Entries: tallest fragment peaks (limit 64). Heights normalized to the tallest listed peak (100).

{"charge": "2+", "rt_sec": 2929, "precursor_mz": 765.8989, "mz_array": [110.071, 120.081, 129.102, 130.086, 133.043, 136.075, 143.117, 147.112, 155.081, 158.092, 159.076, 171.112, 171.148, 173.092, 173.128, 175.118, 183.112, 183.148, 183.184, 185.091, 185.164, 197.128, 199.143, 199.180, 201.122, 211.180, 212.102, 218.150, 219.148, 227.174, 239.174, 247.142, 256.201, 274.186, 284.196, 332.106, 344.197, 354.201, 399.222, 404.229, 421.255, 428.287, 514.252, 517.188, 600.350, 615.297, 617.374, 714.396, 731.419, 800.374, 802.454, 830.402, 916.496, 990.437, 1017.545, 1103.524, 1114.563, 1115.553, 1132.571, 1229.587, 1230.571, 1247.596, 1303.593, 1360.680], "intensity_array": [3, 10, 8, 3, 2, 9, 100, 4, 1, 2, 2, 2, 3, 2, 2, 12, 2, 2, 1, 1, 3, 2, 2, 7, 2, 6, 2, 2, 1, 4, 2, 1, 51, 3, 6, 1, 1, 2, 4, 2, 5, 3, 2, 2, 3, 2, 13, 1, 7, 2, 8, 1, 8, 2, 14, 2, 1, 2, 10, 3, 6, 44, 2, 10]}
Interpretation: (+57.02)-IIDDTNANPVFVR
How sure: 0.80
Next best: n/a
Precursor neutral mass: 1529.783 Da
Peak identities: 120.08 (immonium F); 143.12 (a1); 158.09 (y1-17); 171.11 (b1); 175.12 (y1); 197.13 (internal-PV); 212.10 (internal-NP); 219.15 (internal-VF-28); 247.14 (internal-VF); 256.20 (a2); 274.19 (y2); 284.20 (b2); 332.11 (internal-DDT); 344.20 (internal-PVF); 399.22 (b3); 404.23 (y3-17); 421.26 (y3); 514.25 (b4); 600.35 (y5-17); 615.30 (b5); 617.37 (y5); 714.40 (y6-17); 731.42 (y6); 800.37 (b7); 802.45 (y7); 916.50 (y8); 1017.55 (y9); 1114.56 (y10-18); 1115.55 (y10-17); 1132.57 (y10); 1229.59 (y11-18); 1230.57 (y11-17); 1247.60 (y11); 1360.68 (y12)

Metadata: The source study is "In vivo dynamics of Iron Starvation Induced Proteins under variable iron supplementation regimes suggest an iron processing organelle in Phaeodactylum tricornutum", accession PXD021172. Sample species: Phaeodactylum tricornutum. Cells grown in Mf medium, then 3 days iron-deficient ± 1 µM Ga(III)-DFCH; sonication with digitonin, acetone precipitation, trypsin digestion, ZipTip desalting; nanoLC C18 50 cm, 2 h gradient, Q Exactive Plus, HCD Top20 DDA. Experimental condition: material: cells. Digestion: trypsin. The mass spectrometer was Q Exactive Plus.